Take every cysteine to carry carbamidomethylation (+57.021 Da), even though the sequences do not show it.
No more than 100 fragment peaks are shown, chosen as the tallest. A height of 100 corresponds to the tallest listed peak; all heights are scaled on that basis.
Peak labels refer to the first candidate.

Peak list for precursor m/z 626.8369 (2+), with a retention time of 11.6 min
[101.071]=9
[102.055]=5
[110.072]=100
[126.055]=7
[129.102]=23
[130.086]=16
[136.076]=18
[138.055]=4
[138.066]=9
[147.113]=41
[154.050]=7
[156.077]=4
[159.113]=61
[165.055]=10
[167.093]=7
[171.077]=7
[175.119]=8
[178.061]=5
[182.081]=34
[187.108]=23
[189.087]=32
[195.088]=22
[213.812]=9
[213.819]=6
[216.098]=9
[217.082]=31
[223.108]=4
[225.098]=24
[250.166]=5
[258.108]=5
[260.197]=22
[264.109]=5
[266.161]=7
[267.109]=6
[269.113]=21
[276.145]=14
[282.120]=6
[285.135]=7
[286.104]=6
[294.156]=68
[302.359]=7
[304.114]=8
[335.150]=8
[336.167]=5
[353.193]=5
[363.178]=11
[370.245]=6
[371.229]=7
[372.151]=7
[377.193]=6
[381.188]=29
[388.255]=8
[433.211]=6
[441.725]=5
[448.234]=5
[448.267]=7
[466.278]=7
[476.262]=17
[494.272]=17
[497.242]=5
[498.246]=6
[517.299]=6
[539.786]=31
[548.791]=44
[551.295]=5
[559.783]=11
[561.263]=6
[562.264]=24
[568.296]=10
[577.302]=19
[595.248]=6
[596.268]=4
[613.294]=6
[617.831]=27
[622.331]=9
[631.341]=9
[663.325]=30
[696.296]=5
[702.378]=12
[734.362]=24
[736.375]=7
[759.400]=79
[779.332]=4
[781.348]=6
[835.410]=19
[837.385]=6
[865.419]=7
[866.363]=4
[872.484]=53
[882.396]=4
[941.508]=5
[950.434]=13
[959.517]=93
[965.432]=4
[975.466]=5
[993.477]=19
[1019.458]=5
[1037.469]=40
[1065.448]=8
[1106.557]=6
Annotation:
147.113: y1 +K
260.197: y2 +I
388.255: y3 +Q
517.299: y4 +E
631.341: y5 +N
702.378: y6 +A
759.400: y7 +G
872.484: y8 +L
959.517: y9 +S
548.791: y10++ +H
577.302: y11++ +G
294.156: b3 +VGH
381.188: b4 +S
494.272: b5 +L
551.295: b6 +G
622.331: b7 +A
736.375: b8 +N
865.419: b9 +E
433.211: b9++
993.477: b10 +Q
497.242: b10++
1106.557: b11 +I
130.086: y1-NH3
370.245: y3-H2O
371.229: y3-NH3
941.508: y9-H2O
539.786: y10-H2O++
568.296: y11-H2O++
363.178: b4-H2O
476.262: b5-H2O
975.466: b10-H2O
129.102: a2
266.161: a3
353.193: a4
466.278: a5
617.831: precursor-H2O++
167.093: internal-GH-CO
195.088: internal-GH
225.098: internal-HS
258.108: internal-EQ
264.109: internal-GHS-H2O
282.120: internal-GHS
372.151: internal-NEQ
101.071: imm(Q)
102.055: imm(E)
110.072: imm(H)
Top hit: VGHSLGANEQIK
Confidence: high
Formula: C53H89N17O18
Monoisotopic mass: 1251.6571 Da
Precursor mass error: +1.7 ppm
Intensity explained: 60%
Cleavages seen: 11 of 11

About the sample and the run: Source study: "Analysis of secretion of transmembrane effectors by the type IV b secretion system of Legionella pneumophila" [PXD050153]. Organism: Legionella pneumophila. Proteolysis was carried out with trypsin. Precursors were fragmented using HCD; instrument: Q Exactive.